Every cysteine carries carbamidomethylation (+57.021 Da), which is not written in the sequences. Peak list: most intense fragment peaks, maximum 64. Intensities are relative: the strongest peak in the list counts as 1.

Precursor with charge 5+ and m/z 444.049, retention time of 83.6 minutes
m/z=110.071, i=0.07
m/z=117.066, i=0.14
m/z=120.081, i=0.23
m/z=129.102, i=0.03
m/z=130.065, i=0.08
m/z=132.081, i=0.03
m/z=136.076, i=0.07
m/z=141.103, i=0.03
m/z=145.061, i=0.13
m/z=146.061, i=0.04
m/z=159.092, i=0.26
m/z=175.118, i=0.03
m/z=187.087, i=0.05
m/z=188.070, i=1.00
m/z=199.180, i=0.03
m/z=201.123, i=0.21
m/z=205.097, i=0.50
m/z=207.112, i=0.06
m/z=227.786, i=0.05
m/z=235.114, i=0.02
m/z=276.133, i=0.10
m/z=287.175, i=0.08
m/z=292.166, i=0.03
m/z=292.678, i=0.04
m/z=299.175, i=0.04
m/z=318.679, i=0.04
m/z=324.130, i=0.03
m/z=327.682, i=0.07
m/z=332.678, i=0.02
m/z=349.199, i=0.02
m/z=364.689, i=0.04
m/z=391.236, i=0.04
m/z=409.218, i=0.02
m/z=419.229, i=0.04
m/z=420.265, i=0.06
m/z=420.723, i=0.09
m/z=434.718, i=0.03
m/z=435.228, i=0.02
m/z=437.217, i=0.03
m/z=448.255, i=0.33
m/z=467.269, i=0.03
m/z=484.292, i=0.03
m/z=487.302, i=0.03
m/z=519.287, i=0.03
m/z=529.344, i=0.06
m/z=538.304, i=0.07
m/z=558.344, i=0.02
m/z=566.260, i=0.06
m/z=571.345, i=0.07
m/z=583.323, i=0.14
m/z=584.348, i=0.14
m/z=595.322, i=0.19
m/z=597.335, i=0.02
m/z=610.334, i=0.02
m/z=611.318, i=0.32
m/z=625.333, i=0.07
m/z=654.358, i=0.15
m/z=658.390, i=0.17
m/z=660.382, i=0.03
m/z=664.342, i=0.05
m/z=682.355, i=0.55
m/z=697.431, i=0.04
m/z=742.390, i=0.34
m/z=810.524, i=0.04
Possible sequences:
* LEGHELPADLPPHLIPPSKR	probable, 90%
Molecular formula: C101H162N28O28; Theoretical neutral mass: 2215.2113 Da; Intensity explained: 8%; Bond coverage: 8 of 19; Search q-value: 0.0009; From protein: EH domain-containing protein 1 (Ehd1, Q9WVK4); Location: 512-531; Organism: Mus musculus; Order not shown by the fragments: L1-H4, L6-L10, P11-H13, P17-K19
Peak labels:
175.118	y1
487.302	y4
584.348	y5
292.678	y5++
697.431	y6
810.524	y7
571.345	y10++
437.217	b4
566.260	b5
409.218	a4
110.071	H immonium

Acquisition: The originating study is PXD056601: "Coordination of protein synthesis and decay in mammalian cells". The biological material was derived from Mus musculus. Proteolysis: trypsin. The spectra come from Orbitrap Exploris 480, and fragmentation was by HCD.